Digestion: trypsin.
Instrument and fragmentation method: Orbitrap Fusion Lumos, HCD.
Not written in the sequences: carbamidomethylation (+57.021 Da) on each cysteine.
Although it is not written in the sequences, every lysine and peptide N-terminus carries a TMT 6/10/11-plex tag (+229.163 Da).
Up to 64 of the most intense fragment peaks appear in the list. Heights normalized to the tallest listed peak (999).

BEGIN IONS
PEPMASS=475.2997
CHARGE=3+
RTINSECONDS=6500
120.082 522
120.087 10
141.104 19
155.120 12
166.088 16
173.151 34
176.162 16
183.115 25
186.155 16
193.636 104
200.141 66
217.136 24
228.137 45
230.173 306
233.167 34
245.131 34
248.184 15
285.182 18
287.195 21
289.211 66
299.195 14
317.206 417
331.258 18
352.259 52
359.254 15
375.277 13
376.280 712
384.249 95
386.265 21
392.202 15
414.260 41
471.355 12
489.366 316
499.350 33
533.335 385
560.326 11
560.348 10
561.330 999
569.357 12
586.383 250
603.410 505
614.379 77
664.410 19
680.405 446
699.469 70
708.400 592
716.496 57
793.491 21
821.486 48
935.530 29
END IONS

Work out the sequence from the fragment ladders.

Precursor m/z 475.2997, charge 3+, neutral mass 1422.877 Da.

y series from the C-terminal end, starting value H2O + H+ (19.018):
y1 376.280: +357.262 = K(+229.16)
y2 489.366: +113.086 = L/I
y3 603.410: +114.044 = N
y4 716.496: +113.086 = L/I
From the last y ion to the intact peptide (MH+): 707.39 = a gap, not read here

The b series goes from the N-terminus, and its starting value is a proton (1.007):
b1 317.206: +316.199 = S with the terminal +229.16
b2 414.260: +97.054 = P
b3 561.330: +147.070 = F
b4 708.400: +147.070 = F
b5 821.486: +113.086 = L/I
b6 935.530: +114.044 = N
The last b ion falls 470.34 short of MH+ minus water, which corresponds to a gap that could be K(+229.16) + L/I

Result: SPFFINLK, 1422.864 Da (calculated). Telling L from I takes more than these masses.

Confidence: 99%
Fragment ions:
  561.330 b3
  376.280 y1
  708.400 b4
  120.082 Imm-F
  603.410 y3
  680.405 a4
  317.206 b1
  533.335 a3
  489.366 y2
  230.173 whole tag
  586.383 y3-NH3
  699.469 y4-NH3
  289.211 a1
  200.141 internal-IN-CO
  716.496 y4
  821.486 b5
  228.137 internal-IN
  414.260 b2
  245.131 internal-PF
  935.530 b6
  217.136 internal-PF-CO
  386.265 a2
  793.491 a5
  359.254 y1-NH3
  392.202 internal-PFF
  471.355 y2-H2O